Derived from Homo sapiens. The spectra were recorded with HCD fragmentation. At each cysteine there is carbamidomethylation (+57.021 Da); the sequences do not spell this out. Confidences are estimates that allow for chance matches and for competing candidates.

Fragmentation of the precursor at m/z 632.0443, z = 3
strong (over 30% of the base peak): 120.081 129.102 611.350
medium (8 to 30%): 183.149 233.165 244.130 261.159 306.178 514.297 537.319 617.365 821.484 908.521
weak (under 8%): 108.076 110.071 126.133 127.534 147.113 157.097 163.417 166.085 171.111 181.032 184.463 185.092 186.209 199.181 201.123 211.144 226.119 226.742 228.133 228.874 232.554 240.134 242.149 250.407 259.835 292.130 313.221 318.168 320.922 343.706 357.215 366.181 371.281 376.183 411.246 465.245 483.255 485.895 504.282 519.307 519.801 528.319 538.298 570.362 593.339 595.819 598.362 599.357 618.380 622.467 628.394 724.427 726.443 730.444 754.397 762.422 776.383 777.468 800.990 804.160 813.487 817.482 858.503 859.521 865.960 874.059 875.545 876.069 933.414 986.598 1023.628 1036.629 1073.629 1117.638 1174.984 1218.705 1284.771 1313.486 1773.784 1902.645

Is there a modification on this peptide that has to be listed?
No.

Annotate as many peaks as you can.
147.113 [y1 +K]; 514.297 [y5]; 611.350 [y6 +P]; 306.178 [y6(2+)]; 724.427 [y7 +L]; 821.484 [y8 +P]; 411.246 [y8(2+)]; 908.521 [y9 +S]; 817.482 [y15(2+)]; 261.159 [b2 +FL]; 376.183 [b3 +D]; 504.282 [b4 +K]; 617.365 [b5 +I]; 730.444 [b6 +L]; 858.503 [b7 +Q]; 986.598 [b8 +K]; 1073.629 [b9 +S]; 537.319 [b9(2+)]; 129.102 [y1-H2O]; 244.130 [b4-NH3(2+)]; 599.357 [b5-H2O]; 357.215 [b6-NH3(2+)]; 528.319 [b9-H2O(2+)]; 233.165 [a2]; 157.097 [internal SP-CO]; 183.149 [internal PL-CO]; 185.092 [internal SP]; 211.144 [internal PL]; 242.149 [internal LQ]; 465.245 [internal PPGNV]; 120.081 [immonium F]

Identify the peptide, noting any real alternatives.
  FLDKILQKSPLPPGNVK (prob. 99%)

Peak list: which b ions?
b2, b3, b4, b5, b6, b7, b8 and b9.